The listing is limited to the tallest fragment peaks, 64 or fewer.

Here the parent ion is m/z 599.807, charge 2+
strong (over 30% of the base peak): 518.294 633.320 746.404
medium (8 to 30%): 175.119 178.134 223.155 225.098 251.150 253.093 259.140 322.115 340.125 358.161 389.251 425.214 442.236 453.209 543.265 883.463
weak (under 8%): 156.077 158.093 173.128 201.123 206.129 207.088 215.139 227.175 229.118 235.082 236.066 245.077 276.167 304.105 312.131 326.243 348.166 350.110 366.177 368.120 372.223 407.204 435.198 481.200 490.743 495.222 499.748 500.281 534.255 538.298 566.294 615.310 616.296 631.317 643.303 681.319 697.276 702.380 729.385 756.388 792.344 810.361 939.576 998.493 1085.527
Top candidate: LSDHIDEITR
Certainty: secure
Modifications: none | Formula: C50H83N15O19 | Monoisotopic mass: 1197.5990 Da | Bond coverage: 9 of 9 | Organism: Madurella mycetomatis | Measured neutral mass: 1197.599 Da
Fragment annotation: [(175.119, "y1"), (276.167, "y2"), (389.251, "y3"), (518.294, "y4"), (633.320, "y5"), (746.404, "y6"), (883.463, "y7"), (442.236, "y7²⁺"), (998.493, "y8"), (499.748, "y8²⁺"), (1085.527, "y9"), (543.265, "y9²⁺"), (201.123, "b2"), (453.209, "b4"), (566.294, "b5"), (681.319, "b6"), (810.361, "b7"), (158.093, "y1-NH3"), (259.140, "y2-NH3"), (372.223, "y3-NH3"), (500.281, "y4-H2O"), (615.310, "y5-H2O"), (616.296, "y5-NH3"), (729.385, "y6-NH3"), (490.743, "y8-H2O²⁺"), (534.255, "y9-H2O²⁺"), (435.198, "b4-H2O"), (173.128, "a2"), (425.214, "a4"), (538.298, "a5"), (215.139, "IT internal"), (223.155, "HI-CO internal"), (225.098, "DH-CO internal"), (229.118, "ID internal"), (245.077, "DE internal"), (251.150, "HI internal"), (253.093, "DH internal"), (322.115, "SDH-H2O internal"), (340.125, "SDH internal"), (358.161, "IDE internal"), (366.177, "DHI internal"), (495.222, "HIDE internal")]

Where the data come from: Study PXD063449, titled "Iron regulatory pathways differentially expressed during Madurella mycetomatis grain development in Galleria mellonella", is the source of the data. Biological source: Madurella mycetomatis. The sample: strain: MM55; material: mycelia; treatment: iron limitation; time: 7 days; medium: iron-deplete yeast nitrogen base with glucose and glutamine, pH 6.5; extract: SDS lysate, FASP tryptic digest. The protease here was trypsin. Instrument: Q Exactive; fragmentation: HCD.